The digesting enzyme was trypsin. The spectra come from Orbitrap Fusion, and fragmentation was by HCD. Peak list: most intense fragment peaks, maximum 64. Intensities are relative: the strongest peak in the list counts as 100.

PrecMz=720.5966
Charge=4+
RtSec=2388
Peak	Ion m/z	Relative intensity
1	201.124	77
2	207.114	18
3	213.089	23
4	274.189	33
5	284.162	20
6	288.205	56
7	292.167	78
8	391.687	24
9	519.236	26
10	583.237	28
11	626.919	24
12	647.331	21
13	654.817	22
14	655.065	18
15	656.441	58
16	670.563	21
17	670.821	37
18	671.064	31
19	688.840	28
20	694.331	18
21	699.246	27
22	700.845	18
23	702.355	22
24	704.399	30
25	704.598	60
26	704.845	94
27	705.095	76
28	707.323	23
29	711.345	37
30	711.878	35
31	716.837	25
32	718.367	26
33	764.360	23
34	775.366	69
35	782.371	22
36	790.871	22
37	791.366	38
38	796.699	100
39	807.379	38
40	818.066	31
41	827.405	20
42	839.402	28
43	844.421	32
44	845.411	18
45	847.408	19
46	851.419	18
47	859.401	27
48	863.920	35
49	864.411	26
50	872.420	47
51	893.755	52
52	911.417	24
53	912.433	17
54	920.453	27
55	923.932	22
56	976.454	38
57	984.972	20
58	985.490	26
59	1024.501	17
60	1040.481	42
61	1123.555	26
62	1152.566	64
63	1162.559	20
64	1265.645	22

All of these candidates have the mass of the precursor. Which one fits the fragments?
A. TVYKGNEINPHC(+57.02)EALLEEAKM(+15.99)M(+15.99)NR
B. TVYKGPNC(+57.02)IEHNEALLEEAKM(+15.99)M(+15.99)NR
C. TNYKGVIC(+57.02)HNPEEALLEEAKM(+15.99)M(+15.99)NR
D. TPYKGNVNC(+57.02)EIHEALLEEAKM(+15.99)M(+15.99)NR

B.

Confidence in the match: 99%
Ions assigned:
796.699  y20^3+
704.845  precursor-64^4+ isotope
201.124  b2
705.095  precursor-64^4+ 2nd isotope
704.598  precursor-64^4+
893.755  y22^3+
1040.481  b18-18^2+
791.366  y13^2+ isotope
976.454  b17-17^2+
807.379  b14^2+
711.345  y5
863.920  b15^2+
583.237  y4
839.402  y21^3+
859.401  y14^2+
920.453  b16^2+
718.367  y6-64
519.236  y4-64
864.411  b22^3+
391.687  y6^2+
911.417  y7
707.323  b12^2+
790.871  y13^2+
923.932  y15^2+
782.371  y6
670.563  y22^4+
647.331  y5-64
984.972  b17^2+
1162.559  b10
827.405  y14-64^2+
847.408  y7-64